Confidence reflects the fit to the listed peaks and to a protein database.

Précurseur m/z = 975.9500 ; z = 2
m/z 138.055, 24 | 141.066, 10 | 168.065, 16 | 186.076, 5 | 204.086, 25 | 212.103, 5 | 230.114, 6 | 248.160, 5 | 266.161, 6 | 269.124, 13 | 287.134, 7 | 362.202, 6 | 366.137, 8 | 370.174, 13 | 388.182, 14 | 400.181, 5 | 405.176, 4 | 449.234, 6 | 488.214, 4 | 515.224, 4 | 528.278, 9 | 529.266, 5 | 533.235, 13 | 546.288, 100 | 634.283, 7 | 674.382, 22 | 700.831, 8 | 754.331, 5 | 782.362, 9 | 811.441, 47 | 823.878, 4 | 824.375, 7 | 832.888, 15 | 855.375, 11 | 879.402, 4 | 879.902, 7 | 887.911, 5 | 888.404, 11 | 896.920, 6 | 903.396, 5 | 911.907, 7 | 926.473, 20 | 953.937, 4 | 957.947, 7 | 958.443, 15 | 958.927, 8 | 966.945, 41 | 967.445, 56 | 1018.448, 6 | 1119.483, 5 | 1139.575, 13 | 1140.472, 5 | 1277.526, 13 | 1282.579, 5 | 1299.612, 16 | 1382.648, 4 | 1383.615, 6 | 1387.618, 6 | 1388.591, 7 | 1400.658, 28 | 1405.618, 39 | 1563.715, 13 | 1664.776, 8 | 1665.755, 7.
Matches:
* GTQTYTC(+57.02)NVDHKPSNTK (99%)
Chemical formula: C80H127N25O30S; Theoretical neutral mass: 1949.8901 Da; Explained intensity: 78%; Backbone bonds with an ion: 13 of 16; Protein match: Immunoglobulin heavy constant gamma 2 (IGHG2, P01859); Taxon: Homo sapiens; Order taken from the database: G1-T2, N8-V9, T16-K17
Assigned peaks: y(2) = 248.160, y(3) = 362.202, y(4) = 449.234, y(5) = 546.288, y(6) = 674.382, y(7) = 811.441, y(8) = 926.473, y(10) = 1139.575, y(11) = 1299.612, y(12) = 1400.658, y(12)++ = 700.831, y(13) = 1563.715, y(13)++ = 782.362, y(14) = 1664.776, y(14)++ = 832.888, y(15)++ = 896.920, b(3) = 287.134, b(4) = 388.182, b(10) = 1140.472, b(11) = 1277.526, b(12) = 1405.618, y(5)-H2O = 528.278, y(5)-NH3 = 529.266, y(11)-NH3 = 1282.579, y(12)-H2O = 1382.648, y(12)-NH3 = 1383.615, y(14)-H2O++ = 823.878, y(14)-NH3++ = 824.375, y(15)-H2O++ = 887.911, y(15)-NH3++ = 888.404, b(2)-H2O = 141.066, b(3)-H2O = 269.124, b(4)-H2O = 370.174, b(5)-H2O = 533.235, b(6)-H2O = 634.283, b(12)-H2O = 1387.618, b(12)-NH3 = 1388.591, precursor-H2O++ = 966.945, precursor-NH3++ = 967.445, internal TQ-H2O = 212.103, internal TQ = 230.114, internal HK = 266.161, internal PSNT = 400.181

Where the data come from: The sample material stems from Homo sapiens. Experimental condition: material: serum antibodies; extract: desmoglein affinity-purified (bound) fraction; method: LC-MS/MS, Q Exactive Plus. Fragmentation was carried out by HCD.